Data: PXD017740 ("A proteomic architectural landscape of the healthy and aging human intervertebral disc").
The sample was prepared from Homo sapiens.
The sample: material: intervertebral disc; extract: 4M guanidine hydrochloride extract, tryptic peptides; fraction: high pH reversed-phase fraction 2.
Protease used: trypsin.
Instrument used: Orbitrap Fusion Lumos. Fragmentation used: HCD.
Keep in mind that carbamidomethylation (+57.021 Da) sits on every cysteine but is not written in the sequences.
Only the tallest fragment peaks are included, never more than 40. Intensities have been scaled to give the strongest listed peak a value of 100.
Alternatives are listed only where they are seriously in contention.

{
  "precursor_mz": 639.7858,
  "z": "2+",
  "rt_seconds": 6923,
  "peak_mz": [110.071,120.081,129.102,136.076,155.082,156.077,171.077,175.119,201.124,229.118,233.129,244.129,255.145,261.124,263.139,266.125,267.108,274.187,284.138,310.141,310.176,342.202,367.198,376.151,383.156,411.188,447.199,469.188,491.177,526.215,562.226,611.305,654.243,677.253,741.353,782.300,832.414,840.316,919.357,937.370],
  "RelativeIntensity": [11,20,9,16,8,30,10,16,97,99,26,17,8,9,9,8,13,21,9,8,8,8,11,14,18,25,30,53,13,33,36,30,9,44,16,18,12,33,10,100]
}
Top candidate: DLIPYN[+0.9840]DYQH (confidence 99%)
Mods: deamidation on N6 | Formula: C58H79N13O20 | Monoisotopic mass: 1277.5564 Da | Mass error: +0.5 ppm | Share of listed intensity explained: 71% | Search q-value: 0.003 | From protein: Isoform 2 of Collagen alpha-1(XIV) chain (COL14A1, Q05707-2) | Residues: 1771-1780 | Protein's organism: Homo sapiens | Measured neutral mass: 1277.557 Da | Order not fixed by the main ion series: D1-L2
Interpreted peaks: 110.07 Imm-H, 136.08 Imm-Y, 156.08 y(1), 201.12 a(2), 229.12 b(2), 233.13 int PY-28, 261.12 int PY, 266.13 y(2)-18, 267.11 y(2)-17, 284.14 y(2), 342.20 b(3), 376.15 int PYN[+0.9840], 447.20 y(3), 469.19 y(7)(2+), 491.18 int PYN[+0.9840]D, 562.23 y(4), 654.24 int PYN[+0.9840]DY, 677.25 y(5), 782.30 int PYN[+0.9840]DYQ, 840.32 y(6), 919.36 y(7)-18, 937.37 y(7)